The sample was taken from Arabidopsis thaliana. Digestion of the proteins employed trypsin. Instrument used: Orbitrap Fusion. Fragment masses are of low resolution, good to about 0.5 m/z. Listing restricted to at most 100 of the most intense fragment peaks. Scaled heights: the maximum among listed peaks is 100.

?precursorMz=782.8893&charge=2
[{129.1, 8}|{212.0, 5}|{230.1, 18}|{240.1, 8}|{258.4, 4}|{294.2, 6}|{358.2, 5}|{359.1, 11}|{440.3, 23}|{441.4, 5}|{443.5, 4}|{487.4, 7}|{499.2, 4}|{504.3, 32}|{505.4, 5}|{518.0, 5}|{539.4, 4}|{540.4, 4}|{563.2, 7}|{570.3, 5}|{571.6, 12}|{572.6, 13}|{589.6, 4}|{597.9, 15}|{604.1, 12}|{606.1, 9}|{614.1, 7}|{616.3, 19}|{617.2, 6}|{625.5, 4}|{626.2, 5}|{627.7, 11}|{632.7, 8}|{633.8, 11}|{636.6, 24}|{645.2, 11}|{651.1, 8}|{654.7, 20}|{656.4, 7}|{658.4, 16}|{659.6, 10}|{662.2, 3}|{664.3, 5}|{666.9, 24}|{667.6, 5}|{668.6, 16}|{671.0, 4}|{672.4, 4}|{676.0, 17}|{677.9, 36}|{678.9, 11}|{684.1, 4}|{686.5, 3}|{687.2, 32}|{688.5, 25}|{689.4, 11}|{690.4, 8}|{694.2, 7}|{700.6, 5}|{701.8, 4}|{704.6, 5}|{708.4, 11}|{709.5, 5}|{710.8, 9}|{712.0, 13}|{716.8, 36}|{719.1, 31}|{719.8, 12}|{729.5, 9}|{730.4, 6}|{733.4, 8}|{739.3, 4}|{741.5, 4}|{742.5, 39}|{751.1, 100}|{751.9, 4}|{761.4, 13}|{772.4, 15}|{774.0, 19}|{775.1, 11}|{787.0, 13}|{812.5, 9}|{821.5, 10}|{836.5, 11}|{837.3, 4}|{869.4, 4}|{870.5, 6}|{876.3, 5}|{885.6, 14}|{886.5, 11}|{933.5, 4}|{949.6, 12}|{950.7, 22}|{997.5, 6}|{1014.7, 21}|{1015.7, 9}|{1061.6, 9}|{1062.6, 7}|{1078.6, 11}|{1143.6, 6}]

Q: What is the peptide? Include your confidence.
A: NDEKELM(ox)GKPLM(ox)K (very high)

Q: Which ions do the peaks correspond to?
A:
504.3  y4
616.3  b5
774.0  p-H2O 2+
230.1  b2
668.6  y11 2+
604.1  y10 2+
949.6  y8
836.5  y7
359.1  b3
1078.6  y9
1061.6  b9 or y9-NH3
729.5  b6
129.1  y1-H2O
617.2  b5 isotope
294.2  y2
505.4  y4 isotope
876.3  b7
212.0  b2-H2O
933.5  b8
672.4  y6-NH3

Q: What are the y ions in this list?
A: y2, y4, y7, y8, y9, y10 and y11.

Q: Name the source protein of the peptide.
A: Elongation factor 2 (LOS1, Q9ASR1), residues 307 to 319.